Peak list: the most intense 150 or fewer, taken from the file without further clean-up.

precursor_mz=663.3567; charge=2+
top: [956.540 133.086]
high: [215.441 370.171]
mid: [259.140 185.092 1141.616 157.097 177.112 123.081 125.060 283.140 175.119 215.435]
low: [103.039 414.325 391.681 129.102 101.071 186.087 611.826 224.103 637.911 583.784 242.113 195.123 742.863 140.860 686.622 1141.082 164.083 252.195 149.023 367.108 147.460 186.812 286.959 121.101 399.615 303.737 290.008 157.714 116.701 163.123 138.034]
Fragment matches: 956.54 [y8] | 370.17 [b4] | 185.09 [b2] | 1141.62 [y10] | 157.10 [a2] | 283.14 [PGQ internal] | 175.12 [y1] | 101.07 [imm Q] | 224.10 [b3-H2O] | 242.11 [b3]
Interpretation: SPGQPSLEELIR [0.90]
Calculated mass: 1324.6987 Da; Error: +0.1 ppm; Explained intensity: 42%; Bond coverage: 4 of 11; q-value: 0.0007

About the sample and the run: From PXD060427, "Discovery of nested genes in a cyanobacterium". Organism: Synechocystis sp. PCC 6803. Experimental condition: strain: PCC 6803 wild type; material: cells; genotype: wild type carrying rhamnose-inducible FLAG-tagged protein plasmid; medium: CD medium, high-density cultivation; time: 24 h after rhamnose induction; extract: anti-FLAG co-immunoprecipitation eluate. The digest was prepared with trypsin. Mass spectrometer: Q Exactive HF. Fragment peaks have been charge-reduced to 1+ wherever their charge could be determined.